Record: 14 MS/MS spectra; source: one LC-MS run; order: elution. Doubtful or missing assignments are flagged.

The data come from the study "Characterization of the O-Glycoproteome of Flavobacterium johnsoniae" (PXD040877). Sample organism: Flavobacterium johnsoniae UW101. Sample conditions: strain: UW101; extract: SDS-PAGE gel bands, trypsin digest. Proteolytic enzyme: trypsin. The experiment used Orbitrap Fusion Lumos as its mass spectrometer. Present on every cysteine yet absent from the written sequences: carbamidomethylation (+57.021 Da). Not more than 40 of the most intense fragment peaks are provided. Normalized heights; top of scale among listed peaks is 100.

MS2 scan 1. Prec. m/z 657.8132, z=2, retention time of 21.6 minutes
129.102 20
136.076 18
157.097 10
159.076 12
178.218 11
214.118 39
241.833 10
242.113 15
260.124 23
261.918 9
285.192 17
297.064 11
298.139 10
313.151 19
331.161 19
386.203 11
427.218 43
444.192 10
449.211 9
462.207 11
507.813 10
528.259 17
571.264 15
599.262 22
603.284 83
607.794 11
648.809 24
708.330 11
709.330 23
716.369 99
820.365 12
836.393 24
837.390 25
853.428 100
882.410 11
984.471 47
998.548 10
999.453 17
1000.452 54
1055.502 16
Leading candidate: TGTAMHINE[Methyl]NGR
Confidence in the match: 85%
Alternatives: none in contention
Peak identities: 853.428 [y7], 716.369 [y6], 603.284 [y5], 984.471 [y8], 427.218 [y7++], 837.390 [y7-NH3 isotope], 836.393 [y7-NH3], 648.809 [precursor-H2O++], 260.124 [b3], 599.262 [b6], 331.161 [b4], 313.151 [b4-H2O], 528.259 [y9++], 1055.502 [y9], 571.264 [a6], 242.113 [b3-H2O], 159.076 [b2], 462.207 [b5], 444.192 [b5-H2O]

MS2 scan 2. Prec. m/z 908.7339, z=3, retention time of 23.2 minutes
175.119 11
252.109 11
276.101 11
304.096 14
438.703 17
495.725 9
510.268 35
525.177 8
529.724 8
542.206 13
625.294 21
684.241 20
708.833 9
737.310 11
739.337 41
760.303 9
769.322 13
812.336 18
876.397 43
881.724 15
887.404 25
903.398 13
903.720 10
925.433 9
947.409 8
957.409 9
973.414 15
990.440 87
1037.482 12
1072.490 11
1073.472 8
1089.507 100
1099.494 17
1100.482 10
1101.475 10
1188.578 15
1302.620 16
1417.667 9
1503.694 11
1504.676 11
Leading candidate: CE[Methyl]EHNKYM[Oxidation]VSNNVVNHNDFTSR
Confidence in the match: 85%
Alternatives: none in contention
Peak identities: 1089.507 [y9], 990.440 [y8], 876.397 [y7], 739.337 [y6], 510.268 [y4], 887.404 [precursor-CH4SO+++], 625.294 [y5], 684.241 [b5], 812.336 [b6], 438.703 [y7++], 1302.620 [y11], 1188.578 [y10], 973.414 [y8-NH3], 304.096 [b2], 1503.694 [y13], 1072.490 [y9-NH3], 175.119 [y1], 252.109 [HN internal], 276.101 [a2], 760.303 [b12-NH3++], 708.833 [y12++], 495.725 [y8++]

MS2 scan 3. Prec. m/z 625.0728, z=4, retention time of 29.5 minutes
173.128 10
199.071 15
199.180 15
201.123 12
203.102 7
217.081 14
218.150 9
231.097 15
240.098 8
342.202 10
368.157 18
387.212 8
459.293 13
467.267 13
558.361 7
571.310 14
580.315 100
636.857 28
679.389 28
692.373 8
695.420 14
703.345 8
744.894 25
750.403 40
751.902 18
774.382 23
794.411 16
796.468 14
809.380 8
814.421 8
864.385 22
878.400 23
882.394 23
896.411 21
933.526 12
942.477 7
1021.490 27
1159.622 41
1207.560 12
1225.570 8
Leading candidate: GGE[Methyl]EAHTLSISELPEHTHVLQAK
Confidence in the match: 65%
Alternatives: GGEE[Methyl]AHTLSISELPEHTHVLQAK (confidence 20%)
Peak identities for the leading candidate: 580.315 [y10++], 1159.622 [y10], 636.857 [y11++], 744.894 [y13++], 878.400 [b9-H2O], 896.411 [b9], 368.157 [EHT internal], 199.071 [SE-H2O internal], 796.468 [y7], 217.081 [SE internal], 695.420 [y6], 571.310 [y10-H2O++], 459.293 [y4], 467.267 [y8++], 201.123 [y2-NH3], 933.526 [y8], 1207.560 [b12-H2O], 218.150 [y2], 809.380 [b8], 692.373 [y12-H2O++], 1225.570 [b12], 387.212 [y10+++], 240.098 [b3-H2O], 558.361 [y5]

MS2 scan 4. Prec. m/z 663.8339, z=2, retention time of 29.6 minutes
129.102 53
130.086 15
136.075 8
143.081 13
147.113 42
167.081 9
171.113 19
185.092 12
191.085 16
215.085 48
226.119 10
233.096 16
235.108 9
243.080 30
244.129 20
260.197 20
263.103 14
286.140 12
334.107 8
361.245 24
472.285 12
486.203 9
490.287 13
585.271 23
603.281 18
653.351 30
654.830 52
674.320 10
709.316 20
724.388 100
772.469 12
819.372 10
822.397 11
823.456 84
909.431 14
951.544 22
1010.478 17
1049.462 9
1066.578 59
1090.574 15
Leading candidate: [Acetyl]-SMDKVAYETLK
Confidence in the match: 90%
Alternatives: none in contention
Peak identities: 724.388 [y6], 823.456 [y7], 1066.578 [y9], 129.102 [y1-H2O], 654.830 [precursor-H2O++], 147.113 [y1], 243.080 [b2-H2O], 653.351 [y5], 361.245 [y3], 585.271 [b5-H2O], 951.544 [y8], 244.129 [DK internal], 260.197 [y2], 171.113 [VA internal], 603.281 [b5], 233.096 [a2], 130.086 [y1-NH3], 490.287 [y4], 674.320 [b6], 819.372 [b7-H2O], 486.203 [b4-H2O], 1049.462 [b9-H2O], 235.108 [AY internal], 136.075 [imm. Y]

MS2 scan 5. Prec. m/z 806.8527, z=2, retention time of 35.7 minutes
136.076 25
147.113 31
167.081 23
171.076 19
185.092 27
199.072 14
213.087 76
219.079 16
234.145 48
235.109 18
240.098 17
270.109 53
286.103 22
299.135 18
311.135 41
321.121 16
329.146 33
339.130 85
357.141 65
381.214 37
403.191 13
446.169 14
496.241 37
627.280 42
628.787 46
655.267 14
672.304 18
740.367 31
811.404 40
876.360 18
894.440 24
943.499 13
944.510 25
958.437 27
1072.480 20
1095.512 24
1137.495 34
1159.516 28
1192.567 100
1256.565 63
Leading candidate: [Delta:H(2)C(2)]-ADGSPSNM[Oxidation]ALMDFSK
Confidence in the match: 90%
Alternatives: none in contention
Peak identities: 1192.567 [y11-CH4SO], 339.130 [b4-H2O], 213.087 [b2], 357.141 [b4], 1256.565 [y11], 270.109 [b3], 234.145 [y2], 628.787 [y11++], 627.280 [y5], 811.404 [y7], 381.214 [y3], 496.241 [y4], 329.146 [a4], 147.113 [y1], 740.367 [y6], 1159.516 [y10], 185.092 [a2], 958.437 [y8], 894.440 [y8-CH4SO], 1095.512 [y10-CH4SO], 1072.480 [y9], 235.109 [FS internal], 299.135 [PSN internal], 672.304 [y12++], 219.079 [M[Oxidation]A internal], 655.267 [b7], 446.169 [PSNM[Oxidation] internal]

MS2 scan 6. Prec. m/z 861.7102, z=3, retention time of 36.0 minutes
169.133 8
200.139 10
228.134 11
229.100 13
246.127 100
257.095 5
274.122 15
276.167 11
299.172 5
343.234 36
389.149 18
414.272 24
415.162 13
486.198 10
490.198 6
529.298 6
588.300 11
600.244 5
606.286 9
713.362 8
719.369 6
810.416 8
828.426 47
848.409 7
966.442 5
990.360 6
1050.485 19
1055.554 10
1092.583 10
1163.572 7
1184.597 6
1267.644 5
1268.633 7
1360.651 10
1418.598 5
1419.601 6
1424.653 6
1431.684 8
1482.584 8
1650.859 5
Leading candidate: CLDTYADFEHM[Oxidation]EGGIPW[Oxidation]DAPVK
Confidence in the match: 35%
Alternatives: none in contention
Peak identities: 246.127 [a2], 828.426 [y7], 343.234 [y3], 414.272 [y4], 389.149 [b3], 274.122 [b2], 415.162 [PW[Oxidation]D internal], 228.134 [GGI internal], 1055.554 [y10], 486.198 [PW[Oxidation]DA internal], 810.416 [y7-H2O], 713.362 [y6-H2O], 529.298 [y5], 1184.597 [y11], 490.198 [b4]

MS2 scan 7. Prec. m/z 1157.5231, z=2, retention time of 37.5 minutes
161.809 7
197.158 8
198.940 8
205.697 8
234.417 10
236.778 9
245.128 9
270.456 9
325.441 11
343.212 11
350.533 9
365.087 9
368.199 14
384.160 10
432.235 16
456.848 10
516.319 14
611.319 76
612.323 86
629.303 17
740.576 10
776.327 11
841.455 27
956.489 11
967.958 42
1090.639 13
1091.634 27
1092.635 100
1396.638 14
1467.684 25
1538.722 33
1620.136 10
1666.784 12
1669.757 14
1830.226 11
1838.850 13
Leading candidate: TYDPPAMAAN[Ammonia-loss]GTANDIVYQYR
Confidence in the match: 20%
Alternatives: TYDPPAMAANGTAN[Ammonia-loss]DIVYQYR (confidence 20%)
Peak identities for the leading candidate: 967.958 [y18++], 1538.722 [y14], 841.455 [y6], 1467.684 [y13], 629.303 [y4], 1396.638 [y12], 1669.757 [y15], 776.327 [b7], 956.489 [y7]

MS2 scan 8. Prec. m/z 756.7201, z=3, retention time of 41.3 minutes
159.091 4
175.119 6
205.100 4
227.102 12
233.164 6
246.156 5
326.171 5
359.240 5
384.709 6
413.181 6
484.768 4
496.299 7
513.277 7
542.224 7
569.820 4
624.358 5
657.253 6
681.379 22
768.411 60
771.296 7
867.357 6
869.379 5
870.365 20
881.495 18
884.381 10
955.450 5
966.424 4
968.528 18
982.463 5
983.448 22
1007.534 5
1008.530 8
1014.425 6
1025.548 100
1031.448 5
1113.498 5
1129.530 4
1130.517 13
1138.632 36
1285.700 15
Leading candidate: VPEWEN[Deamidated]NLFIGSLSGQHIAR
Confidence in the match: 60%
Alternatives: VPEWENN[Deamidated]LFIGSLSGQHIAR (confidence 30%)
Peak identities for the leading candidate: 1025.548 [y10], 768.411 [y7], 1138.632 [y11], 681.379 [y6], 983.448 [b8], 870.365 [b7], 881.495 [y8], 968.528 [y9], 1285.700 [y12], 1130.517 [b9], 227.102 [PE internal], 1008.530 [y10-NH3], 542.224 [PEWE internal], 513.277 [y10++], 496.299 [y4], 771.296 [PEWEN[Deamidated]N internal], 413.181 [PEW internal], 384.709 [y7++], 175.119 [y1], 657.253 [PEWEN[Deamidated] internal], 326.171 [b3], 955.450 [b17++], 246.156 [y2], 359.240 [y3], 1007.534 [y10-H2O], 624.358 [y5], 1113.498 [b9-NH3], 966.424 [b8-NH3], 484.768 [y9++], 159.091 [imm. W], 569.820 [y11++]

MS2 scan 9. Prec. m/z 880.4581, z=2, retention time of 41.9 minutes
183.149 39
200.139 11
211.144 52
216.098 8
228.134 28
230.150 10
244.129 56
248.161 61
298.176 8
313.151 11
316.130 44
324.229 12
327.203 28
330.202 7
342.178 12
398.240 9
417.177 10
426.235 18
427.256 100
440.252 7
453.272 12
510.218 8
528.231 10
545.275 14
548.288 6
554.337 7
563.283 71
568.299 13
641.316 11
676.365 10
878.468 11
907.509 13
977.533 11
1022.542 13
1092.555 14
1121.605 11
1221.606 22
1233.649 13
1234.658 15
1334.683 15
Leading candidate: SGAPLIEDVTTLPW[Dioxidation]TK
Confidence in the match: 90%
Alternatives: none in contention
Peak identities: 563.283 [y4], 248.161 [y2], 1221.606 [y10], 426.235 [b5], 1334.683 [y11], 545.275 [y4-H2O], 1092.555 [y9], 568.299 [PLIED internal], 324.229 [PLI internal], 453.272 [PLIE internal], 313.151 [b4], 977.533 [y8], 878.468 [y7], 676.365 [y5], 417.177 [PW[Dioxidation]T internal], 230.150 [y2-H2O], 398.240 [a5], 216.098 [b3]

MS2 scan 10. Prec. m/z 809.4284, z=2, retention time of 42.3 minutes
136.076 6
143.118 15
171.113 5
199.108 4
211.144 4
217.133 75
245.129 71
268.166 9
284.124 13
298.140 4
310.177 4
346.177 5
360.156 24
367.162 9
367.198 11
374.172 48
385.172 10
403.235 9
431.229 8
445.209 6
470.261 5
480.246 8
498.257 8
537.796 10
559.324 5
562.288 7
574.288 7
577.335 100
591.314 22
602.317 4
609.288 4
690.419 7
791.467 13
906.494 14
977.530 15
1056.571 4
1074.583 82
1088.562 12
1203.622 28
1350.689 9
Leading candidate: no peptide assigned

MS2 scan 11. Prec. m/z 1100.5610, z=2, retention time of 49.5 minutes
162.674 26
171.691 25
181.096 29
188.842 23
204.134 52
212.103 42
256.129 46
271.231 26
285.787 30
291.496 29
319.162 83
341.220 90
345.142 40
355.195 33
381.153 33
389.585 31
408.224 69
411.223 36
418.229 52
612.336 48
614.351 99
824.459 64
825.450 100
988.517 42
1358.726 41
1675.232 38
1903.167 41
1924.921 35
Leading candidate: TQDPTGIEGLSLYPNPVVN[Deamidated]GK
Confidence in the match: 90%
Alternatives: none in contention
Peak identities: 825.450 [y8], 614.351 [y6], 319.162 [y3], 408.224 [PNPV internal], 204.134 [y2], 418.229 [y4], 256.129 [PTG internal], 212.103 [b2-H2O], 988.517 [y9], 1358.726 [y13], 345.142 [b3], 411.223 [PVVN[Deamidated] internal]

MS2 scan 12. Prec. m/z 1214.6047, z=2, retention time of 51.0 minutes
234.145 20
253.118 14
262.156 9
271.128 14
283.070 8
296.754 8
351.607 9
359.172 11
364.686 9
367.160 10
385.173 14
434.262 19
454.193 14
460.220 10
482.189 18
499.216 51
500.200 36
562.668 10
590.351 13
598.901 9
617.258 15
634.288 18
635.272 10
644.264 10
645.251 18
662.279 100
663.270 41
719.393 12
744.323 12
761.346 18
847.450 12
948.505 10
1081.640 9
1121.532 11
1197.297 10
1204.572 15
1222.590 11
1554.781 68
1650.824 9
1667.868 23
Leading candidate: [Acetyl]-LDNNYVLPFNTFTQEGVTVSK
Confidence in the match: 55%
Alternatives: none in contention
Peak identities: 662.279 [b5], 1554.781 [y14], 499.216 [b4], 1667.868 [y15], 234.145 [y2], 434.262 [y4], 645.251 [b5-NH3], 634.288 [a5], 482.189 [b4-NH3], 761.346 [b6], 385.173 [b3], 271.128 [b2], 253.118 [b2-H2O], 590.351 [y6], 847.450 [y8], 744.323 [b6-NH3], 719.393 [y7], 359.172 [PFN internal], 948.505 [y9], 644.264 [b5-H2O], 367.160 [b3-H2O], 460.220 [PFNT internal], 1650.824 [y15-NH3]

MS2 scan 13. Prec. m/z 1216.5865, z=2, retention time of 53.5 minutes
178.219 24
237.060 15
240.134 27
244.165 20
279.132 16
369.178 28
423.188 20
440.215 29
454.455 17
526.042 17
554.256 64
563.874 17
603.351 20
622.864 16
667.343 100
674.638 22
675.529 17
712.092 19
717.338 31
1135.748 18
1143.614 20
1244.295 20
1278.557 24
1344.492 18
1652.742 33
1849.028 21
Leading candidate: [Delta:H(2)C(2)]-VNEANLIFNIDSDLMTGADEPK
Confidence in the match: 40%
Alternatives: none in contention
Peak identities: 667.343 [b6], 554.256 [b5], 1652.742 [y15], 717.338 [y7], 440.215 [b4], 369.178 [b3], 240.134 [b2], 1278.557 [y12], 244.165 [y2], 423.188 [b4-NH3]

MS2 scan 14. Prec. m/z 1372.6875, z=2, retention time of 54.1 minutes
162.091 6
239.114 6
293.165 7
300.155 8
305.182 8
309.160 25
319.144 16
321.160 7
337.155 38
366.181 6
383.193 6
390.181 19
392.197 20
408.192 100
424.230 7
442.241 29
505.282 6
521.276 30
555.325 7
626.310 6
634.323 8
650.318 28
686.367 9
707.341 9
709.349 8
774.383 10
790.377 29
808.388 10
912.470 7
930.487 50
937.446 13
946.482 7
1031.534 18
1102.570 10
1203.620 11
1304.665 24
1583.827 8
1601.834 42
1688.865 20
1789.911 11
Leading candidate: [Acetyl]-FFALEGTFTSPTVTTATPFMIHTGK
Confidence in the match: 90%
Alternatives: none in contention
Peak identities: 408.192 [b3], 930.487 [y8], 1601.834 [y15], 337.155 [b2], 521.276 [b4], 790.377 [b7-H2O], 442.241 [y4], 650.318 [b5], 309.160 [a2], 1304.665 [y12], 392.197 [FMI internal], 1688.865 [y16], 390.181 [b3-H2O], 1031.534 [y9], 319.144 [b2-H2O], 937.446 [b8-H2O], 1203.620 [y11], 1789.911 [y17], 808.388 [b7], 1102.570 [y10], 686.367 [y6], 707.341 [b6], 305.182 [y3], 1583.827 [y15-H2O], 300.155 [LEG internal], 424.230 [y4-H2O], 555.325 [y5], 912.470 [y8-H2O], 239.114 [HT internal], 162.091 [a1], 626.310 [PFMIH internal]